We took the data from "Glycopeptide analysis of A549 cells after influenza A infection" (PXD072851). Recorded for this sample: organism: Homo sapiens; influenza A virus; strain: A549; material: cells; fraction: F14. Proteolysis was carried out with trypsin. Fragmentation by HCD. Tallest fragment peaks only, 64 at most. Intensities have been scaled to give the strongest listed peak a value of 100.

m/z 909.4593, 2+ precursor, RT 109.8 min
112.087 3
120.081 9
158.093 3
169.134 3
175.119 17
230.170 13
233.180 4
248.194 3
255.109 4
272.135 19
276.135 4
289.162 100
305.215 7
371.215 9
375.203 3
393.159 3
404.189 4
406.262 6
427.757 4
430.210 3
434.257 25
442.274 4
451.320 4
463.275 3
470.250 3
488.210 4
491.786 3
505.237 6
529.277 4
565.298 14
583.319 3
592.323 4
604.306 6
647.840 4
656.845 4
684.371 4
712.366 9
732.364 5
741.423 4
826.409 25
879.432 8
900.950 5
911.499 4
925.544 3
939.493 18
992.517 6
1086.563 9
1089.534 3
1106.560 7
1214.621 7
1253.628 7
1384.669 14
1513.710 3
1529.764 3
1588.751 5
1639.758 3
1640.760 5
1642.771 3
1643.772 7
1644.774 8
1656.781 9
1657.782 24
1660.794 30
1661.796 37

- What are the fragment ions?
  imm R-NH3 112.087 | imm F 120.081 | y1-NH3 158.093 | y1 175.119 | y2-NH3 272.135 | internal-FQ 276.135 | y2 289.162 | cleaved tag 305.215 | internal-FNL 375.203 | internal-MFN 393.159 | y3 404.189 | a1 406.262 | b1 434.257 | y4-NH3 488.210 | y4 505.237 | b2 565.298 | y5 604.306 | a3 684.371 | b3 712.366 | y6 732.364 | b4 826.409 | y7 879.432 | p-NH3²⁺ 900.950 | a5 911.499 | b5 939.493 | y8 992.517 | b6 1086.563 | y9-NH3 1089.534 | y9 1106.560 | b7 1214.621 | y10 1253.628 | y11 1384.669 | b10 1529.764

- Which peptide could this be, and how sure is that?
  [TMTpro]-EMFNLFQVTDNR
Reliability: fairly confident

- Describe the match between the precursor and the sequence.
  With a calculated m/z of 909.4624, the error comes to -3.4 ppm.